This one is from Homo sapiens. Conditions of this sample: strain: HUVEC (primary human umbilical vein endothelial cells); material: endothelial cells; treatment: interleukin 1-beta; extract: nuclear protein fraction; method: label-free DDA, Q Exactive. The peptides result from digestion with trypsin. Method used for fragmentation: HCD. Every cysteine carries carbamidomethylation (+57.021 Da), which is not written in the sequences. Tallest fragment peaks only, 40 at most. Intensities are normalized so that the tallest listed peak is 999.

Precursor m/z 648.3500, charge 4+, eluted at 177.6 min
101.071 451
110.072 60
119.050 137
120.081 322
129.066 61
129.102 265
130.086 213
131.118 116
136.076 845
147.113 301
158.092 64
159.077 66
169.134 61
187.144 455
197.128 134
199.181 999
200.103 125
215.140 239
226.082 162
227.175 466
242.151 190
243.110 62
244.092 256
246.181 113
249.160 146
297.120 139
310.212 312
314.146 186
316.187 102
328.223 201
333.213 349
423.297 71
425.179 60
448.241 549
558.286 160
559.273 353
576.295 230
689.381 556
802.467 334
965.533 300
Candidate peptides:
  IITITGTQDQIQNAQYLLQN[Deamidated]SVK | 90%
Calculated mass: 2589.3650 Da; Error: +2.3 ppm; Cleavages seen: 10 of 22; Protein match: Heterogeneous nuclear ribonucleoprotein K (HNRNPK, P61978); Location: 434-456; Organism: Homo sapiens; Residues the ladder does not order: I4-Q15
Peak identities:
101.071 451 immonium Q
110.072 60 ?
119.050 137 ?
120.081 322 ?
129.066 61 ?
129.102 265 y1-H2O
130.086 213 y1-NH3
131.118 116 ?
136.076 845 immonium Y
147.113 301 y1
158.092 64 ?
159.077 66 int TG
169.134 61 ?
187.144 455 int IT-CO
197.128 134 int IT-H2O
199.181 999 a2
200.103 125 int AQ
215.140 239 int IT
226.082 162 ?
227.175 466 b2
242.151 190 int QI
243.110 62 int QN
244.092 256 int QD
246.181 113 y2
249.160 146 ?
297.120 139 ?
310.212 312 b3-H2O
314.146 186 int QNA
316.187 102 y3-NH3
328.223 201 b3
333.213 349 y3
423.297 71 b4-H2O
425.179 60 ?
448.241 549 y4
558.286 160 y5-H2O
559.273 353 y5-NH3
576.295 230 y5
689.381 556 y6
802.467 334 y7
965.533 300 y8